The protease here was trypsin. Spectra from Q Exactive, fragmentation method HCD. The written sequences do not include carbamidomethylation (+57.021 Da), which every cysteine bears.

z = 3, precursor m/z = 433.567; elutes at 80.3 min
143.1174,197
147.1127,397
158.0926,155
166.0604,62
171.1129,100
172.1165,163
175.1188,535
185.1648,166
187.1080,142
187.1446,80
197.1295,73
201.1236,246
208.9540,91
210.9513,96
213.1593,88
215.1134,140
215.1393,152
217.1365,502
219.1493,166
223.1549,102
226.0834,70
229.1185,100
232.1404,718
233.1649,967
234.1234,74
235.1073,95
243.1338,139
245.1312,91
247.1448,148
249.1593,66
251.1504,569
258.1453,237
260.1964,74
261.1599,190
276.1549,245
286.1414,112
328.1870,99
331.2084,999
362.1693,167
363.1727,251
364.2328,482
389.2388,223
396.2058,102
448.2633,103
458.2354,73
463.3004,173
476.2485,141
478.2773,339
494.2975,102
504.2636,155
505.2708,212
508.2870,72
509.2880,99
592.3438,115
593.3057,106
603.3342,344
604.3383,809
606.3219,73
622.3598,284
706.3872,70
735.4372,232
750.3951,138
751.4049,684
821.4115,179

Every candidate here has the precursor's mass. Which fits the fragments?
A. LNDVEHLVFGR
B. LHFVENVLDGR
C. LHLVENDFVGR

Which one? C, LHLVENDFVGR.

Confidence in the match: 0.99
Fragment assignments: y1-NH3 = 158.0926, y1 = 175.1188, y2-NH3 = 215.1134, a2 = 223.1549, y2 = 232.1404, b2 = 251.1504, y3 = 331.2084, int DFV = 362.1693, b3 = 364.2328, b4 = 463.3004, y4 = 478.2773, b5 = 592.3438, y5 = 593.3057, b6 = 706.3872, b7 = 821.4115